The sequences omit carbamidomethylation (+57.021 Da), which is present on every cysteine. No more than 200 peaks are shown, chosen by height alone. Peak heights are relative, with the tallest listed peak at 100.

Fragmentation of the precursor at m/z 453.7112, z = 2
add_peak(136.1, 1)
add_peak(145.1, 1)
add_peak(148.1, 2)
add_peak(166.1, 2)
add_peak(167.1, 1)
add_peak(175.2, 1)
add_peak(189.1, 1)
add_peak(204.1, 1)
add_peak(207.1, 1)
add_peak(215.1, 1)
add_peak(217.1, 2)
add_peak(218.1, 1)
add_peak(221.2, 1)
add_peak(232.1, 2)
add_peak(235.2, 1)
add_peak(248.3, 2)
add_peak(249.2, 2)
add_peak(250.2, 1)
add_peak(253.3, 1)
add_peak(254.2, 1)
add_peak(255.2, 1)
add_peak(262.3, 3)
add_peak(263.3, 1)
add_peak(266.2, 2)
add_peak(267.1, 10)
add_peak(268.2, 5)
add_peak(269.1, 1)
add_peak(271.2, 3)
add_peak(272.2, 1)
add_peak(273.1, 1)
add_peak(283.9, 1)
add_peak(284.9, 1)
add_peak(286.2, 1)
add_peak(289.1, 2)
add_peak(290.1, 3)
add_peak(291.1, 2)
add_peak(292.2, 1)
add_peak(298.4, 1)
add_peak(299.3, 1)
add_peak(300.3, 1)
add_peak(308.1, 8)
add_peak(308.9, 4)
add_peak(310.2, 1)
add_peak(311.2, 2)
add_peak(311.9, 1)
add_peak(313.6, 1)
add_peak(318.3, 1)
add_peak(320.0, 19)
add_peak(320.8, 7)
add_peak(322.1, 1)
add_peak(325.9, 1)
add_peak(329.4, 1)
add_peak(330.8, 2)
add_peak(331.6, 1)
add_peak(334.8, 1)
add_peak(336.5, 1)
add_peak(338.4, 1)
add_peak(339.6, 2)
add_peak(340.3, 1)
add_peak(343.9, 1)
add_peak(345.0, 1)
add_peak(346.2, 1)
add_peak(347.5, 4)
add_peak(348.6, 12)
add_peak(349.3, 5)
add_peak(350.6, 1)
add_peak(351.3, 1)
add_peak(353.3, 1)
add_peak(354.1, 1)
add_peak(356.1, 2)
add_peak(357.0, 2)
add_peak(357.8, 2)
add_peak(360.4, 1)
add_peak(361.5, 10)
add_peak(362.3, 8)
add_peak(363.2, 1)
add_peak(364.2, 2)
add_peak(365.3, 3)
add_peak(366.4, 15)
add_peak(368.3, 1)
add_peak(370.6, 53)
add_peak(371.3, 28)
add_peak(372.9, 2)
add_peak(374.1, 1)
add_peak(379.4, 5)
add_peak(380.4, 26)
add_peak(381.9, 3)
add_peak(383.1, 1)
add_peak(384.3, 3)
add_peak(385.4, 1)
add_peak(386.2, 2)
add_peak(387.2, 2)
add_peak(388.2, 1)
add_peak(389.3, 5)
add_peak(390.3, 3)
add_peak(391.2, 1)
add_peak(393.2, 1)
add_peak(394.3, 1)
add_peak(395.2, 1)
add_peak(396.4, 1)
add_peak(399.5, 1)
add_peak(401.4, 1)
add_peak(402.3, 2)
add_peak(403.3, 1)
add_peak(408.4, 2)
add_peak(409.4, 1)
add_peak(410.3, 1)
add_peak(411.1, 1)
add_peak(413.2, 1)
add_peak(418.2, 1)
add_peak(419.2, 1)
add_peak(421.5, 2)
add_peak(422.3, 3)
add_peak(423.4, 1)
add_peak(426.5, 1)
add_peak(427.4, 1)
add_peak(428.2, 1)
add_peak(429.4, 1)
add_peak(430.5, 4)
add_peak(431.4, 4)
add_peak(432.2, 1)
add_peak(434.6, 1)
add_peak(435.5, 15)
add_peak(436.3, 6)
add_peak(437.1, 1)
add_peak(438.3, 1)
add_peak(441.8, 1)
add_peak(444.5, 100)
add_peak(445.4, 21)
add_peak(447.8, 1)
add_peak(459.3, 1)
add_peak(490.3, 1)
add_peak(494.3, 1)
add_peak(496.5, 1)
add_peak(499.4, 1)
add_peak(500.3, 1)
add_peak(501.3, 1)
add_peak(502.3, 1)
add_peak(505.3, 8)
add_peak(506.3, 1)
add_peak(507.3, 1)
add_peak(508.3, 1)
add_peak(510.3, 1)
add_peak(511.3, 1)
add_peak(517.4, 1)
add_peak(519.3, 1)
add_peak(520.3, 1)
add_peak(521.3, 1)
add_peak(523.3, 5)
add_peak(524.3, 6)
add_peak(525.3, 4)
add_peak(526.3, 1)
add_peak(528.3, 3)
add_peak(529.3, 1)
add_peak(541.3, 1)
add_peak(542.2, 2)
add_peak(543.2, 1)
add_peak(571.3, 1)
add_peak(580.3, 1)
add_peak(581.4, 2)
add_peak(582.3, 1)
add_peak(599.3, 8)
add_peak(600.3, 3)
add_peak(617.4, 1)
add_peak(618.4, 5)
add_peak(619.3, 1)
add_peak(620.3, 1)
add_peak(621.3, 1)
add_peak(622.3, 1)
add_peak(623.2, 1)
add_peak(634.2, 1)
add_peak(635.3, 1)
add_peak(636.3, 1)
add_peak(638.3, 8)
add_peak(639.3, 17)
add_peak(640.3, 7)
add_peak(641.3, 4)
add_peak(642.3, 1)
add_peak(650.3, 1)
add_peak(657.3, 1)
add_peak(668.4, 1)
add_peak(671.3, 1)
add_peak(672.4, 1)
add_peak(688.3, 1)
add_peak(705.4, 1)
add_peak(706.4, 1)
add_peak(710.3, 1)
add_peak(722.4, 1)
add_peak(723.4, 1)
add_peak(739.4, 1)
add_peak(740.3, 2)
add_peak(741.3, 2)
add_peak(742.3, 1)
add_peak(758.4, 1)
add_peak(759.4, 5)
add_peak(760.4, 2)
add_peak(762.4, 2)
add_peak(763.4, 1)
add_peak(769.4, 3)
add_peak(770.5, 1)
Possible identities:
1. HKVYACE | 0.99
Calculated monoisotopic mass: 905.4065 Da
Precursor mass error: +1.4 ppm
Share of listed intensity explained: 29%
Bonds covered: 5 of 6
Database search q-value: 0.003
Ion assignments: 248.3 -> b2-H2O | 290.1 -> y2-H2O | 308.1 -> y2 | 365.3 -> b3 | 379.4 -> y3 | 380.4 -> b6^2 | 444.5 -> parent-H2O^2 | 524.3 -> y4-H2O | 528.3 -> b4 | 529.3 -> b4 13C | 581.4 -> b5-H2O | 582.3 -> b5-H2O 13C | 599.3 -> b5 | 600.3 -> b5 13C | 759.4 -> b6 | 760.4 -> b6 13C | 769.4 -> y6 | 770.5 -> y6 13C

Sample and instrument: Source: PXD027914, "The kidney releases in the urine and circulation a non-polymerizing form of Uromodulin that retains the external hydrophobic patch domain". Source species: Homo sapiens. Experimental condition: method: Orbitrap Fusion Lumos, trypsin digest, CID. For digestion, trypsin was used. Fragmentation was done with CID. Fragment masses are of low resolution, good to about 0.5 m/z.